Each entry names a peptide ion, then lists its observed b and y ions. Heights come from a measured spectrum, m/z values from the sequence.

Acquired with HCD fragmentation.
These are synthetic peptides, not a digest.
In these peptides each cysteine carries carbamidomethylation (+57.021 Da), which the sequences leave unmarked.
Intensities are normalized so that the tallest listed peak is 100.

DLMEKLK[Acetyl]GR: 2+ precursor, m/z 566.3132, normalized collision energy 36
175.119: 9 (y1)
229.118: 68 (b2)
232.140: 18 (y2)
322.216: 21 (y5++)
360.159: 12 (b3)
386.737: 9 (y6++)
402.246: 39 (y3)
452.258: 44 (y7++)
489.201: 4 (b4)
508.800: 19 (y8++)
515.330: 86 (y4)
643.425: 87 (y5)
730.380: 4 (b6)
772.468: 100 (y6)
900.486: 1 (b7)
903.508: 70 (y7)

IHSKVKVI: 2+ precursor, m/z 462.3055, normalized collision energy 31
132.102: 12 (y1)
231.170: 20 (y2)
251.150: 80 (b2)
338.182: 5 (b3)
347.224: 13 (b6++)
359.265: 14 (y3)
396.758: 65 (b7++)
405.763: 100 (y7++)
565.346: 12 (b5)
586.429: 8 (y5)
673.461: 50 (y6)
693.441: 5 (b6)
810.520: 12 (y7)

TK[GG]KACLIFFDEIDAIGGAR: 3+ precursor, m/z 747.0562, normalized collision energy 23
175.119: 4 (y1)
303.178: 13 (y3)
344.193: 9 (b2)
360.199: 52 (y4)
386.719: 2 (y8++)
408.723: 11 (b6++)
465.265: 35 (b7++)
473.283: 26 (y5)
508.754: 3 (y10++)
538.800: 46 (b8++)
544.320: 27 (y6)
582.288: 9 (y11++)
612.334: 40 (b9++)
655.822: 17 (y12++)
659.347: 100 (y7)
669.847: 37 (b10++)
703.356: 7 (b5)
712.364: 3 (y13++)
734.369: 77 (b11++)
772.431: 47 (y8)
790.911: 47 (b12++)
816.440: 12 (b6)
848.424: 28 (b13++)
848.922: 26 (y15++)
883.943: 30 (b14++)
884.440: 27 (y16++)
901.474: 30 (y9)
929.524: 37 (b7)
940.485: 37 (b15++)
948.488: 5 (y17++)
968.995: 9 (b16++)
997.506: 4 (b17++)
1016.501: 52 (y10)
1076.592: 17 (b8)
1163.569: 38 (y11)
1223.661: 5 (b9)
1310.638: 29 (y12)
1338.688: 3 (b10)
1467.730: 3 (b11)

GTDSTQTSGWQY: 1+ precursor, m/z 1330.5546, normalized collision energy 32
159.076: 27 (b2)
182.081: 8 (y1)
274.103: 45 (b3)
310.140: 100 (y2)
361.135: 67 (b4)
462.183: 100 (b5)
496.219: 29 (y3)
590.242: 52 (b6)
640.273: 11 (y5)
691.289: 48 (b7)
741.320: 21 (y6)
778.321: 25 (b8)
835.343: 37 (b9)
1021.422: 33 (b10)
1149.481: 38 (b11)

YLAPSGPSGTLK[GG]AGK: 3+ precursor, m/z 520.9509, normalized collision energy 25
147.113: 3 (y1)
204.134: 4 (y2)
275.171: 5 (y3)
277.155: 36 (b2)
348.192: 11 (b3)
486.777: 5 (y9++)
517.309: 9 (y4)
558.804: 4 (y11++)
589.298: 6 (b6)
607.330: 67 (y12++)
630.393: 6 (y5)
642.849: 100 (y13++)
643.841: 13 (b12++)
699.391: 6 (y14++)
731.441: 2 (y6)
788.462: 5 (y7)
875.495: 4 (y8)
972.547: 3 (y9)
1029.569: 3 (y10)
1116.601: 3 (y11)

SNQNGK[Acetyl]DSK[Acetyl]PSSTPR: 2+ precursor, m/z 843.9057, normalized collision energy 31
175.119: 1 (y1)
202.082: 5 (b2)
272.172: 20 (y2)
330.141: 6 (b3)
373.219: 9 (y3)
444.184: 3 (b4)
460.251: 6 (y4)
501.205: 5 (b5)
547.283: 6 (y5)
644.336: 100 (y6)
671.311: 2 (b6)
786.338: 2 (b7)
814.442: 13 (y7)
901.474: 26 (y8)
1016.501: 33 (y9)
1043.475: 2 (b9)
1186.606: 9 (y10)
1243.628: 22 (y11)
1357.671: 19 (y12)

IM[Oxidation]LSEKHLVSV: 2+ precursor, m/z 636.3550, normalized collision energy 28
205.118: 36 (y2)
261.127: 68 (b2)
304.187: 16 (y3)
374.211: 16 (b3)
428.223: 24 (b7++)
461.243: 8 (b4)
484.765: 64 (b8++)
506.295: 8 (y9++)
534.299: 100 (b9++)
554.330: 12 (y5)
577.816: 32 (b10++)
579.813: 28 (y10++)
682.425: 8 (y6)
811.467: 8 (y7)
855.439: 12 (b7)
898.499: 36 (y8)
968.523: 28 (b8)
1011.583: 68 (y9)
1067.592: 12 (b9)
1158.619: 4 (y10)

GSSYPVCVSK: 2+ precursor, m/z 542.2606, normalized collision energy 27
145.061: 4 (b2)
232.093: 4 (b3)
234.145: 3 (y2)
333.213: 1 (y3)
345.186: 29 (y6++)
395.156: 2 (b4)
426.718: 8 (y7++)
493.244: 5 (y4)
592.312: 4 (y5)
689.365: 100 (y6)
852.428: 9 (y7)
939.460: 7 (y8)